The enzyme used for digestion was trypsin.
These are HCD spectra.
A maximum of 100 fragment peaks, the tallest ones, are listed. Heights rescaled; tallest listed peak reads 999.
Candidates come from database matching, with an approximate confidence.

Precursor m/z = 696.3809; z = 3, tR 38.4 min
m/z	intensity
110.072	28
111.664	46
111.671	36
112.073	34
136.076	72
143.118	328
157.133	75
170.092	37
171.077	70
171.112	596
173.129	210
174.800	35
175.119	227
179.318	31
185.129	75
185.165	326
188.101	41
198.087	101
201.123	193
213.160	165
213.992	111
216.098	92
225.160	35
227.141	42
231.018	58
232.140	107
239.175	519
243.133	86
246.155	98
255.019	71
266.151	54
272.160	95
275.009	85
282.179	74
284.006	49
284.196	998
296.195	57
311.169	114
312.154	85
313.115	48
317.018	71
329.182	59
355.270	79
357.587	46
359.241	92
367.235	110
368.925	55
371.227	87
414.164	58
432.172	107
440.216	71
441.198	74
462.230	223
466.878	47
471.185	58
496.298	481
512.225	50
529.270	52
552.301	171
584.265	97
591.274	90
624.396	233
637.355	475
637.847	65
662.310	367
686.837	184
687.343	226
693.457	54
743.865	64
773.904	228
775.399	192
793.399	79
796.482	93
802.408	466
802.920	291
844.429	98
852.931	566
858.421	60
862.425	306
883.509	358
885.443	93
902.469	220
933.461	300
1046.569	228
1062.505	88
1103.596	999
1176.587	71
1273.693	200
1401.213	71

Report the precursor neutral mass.
Evaluating 3 × (m/z − 1.00728) gives 2086.121 Da.

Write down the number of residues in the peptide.
Peptide length = 21 residues.

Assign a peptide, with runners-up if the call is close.
- VAIVTGGTDGIGYSTAKHLAR - very strong

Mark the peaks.
110.072: imm(H); 136.076: imm(Y); 143.118: a2; 157.133: int. AI-CO; 171.112: b2; 173.129: int. VT-CO; 175.119: y1; 185.129: int. AI; 185.165: int. IV-CO; 198.087: int. TGG-H2O; 201.123: int. VT; 213.160: int. IV; 216.098: int. TGG; 246.155: y2; 284.196: b3; 359.241: y3; 371.227: int. IVTG; 496.298: y4; 552.301: y10++; 624.396: y5; 637.355: y12++; 773.904: y15++; 793.399: y16-H2O++; 796.482: y7; 802.408: y16++; 844.429: y17-NH3++; 852.931: y17++; 883.509: y8; 902.469: y18++; 1046.569: y9; 1103.596: y10; 1273.693: y12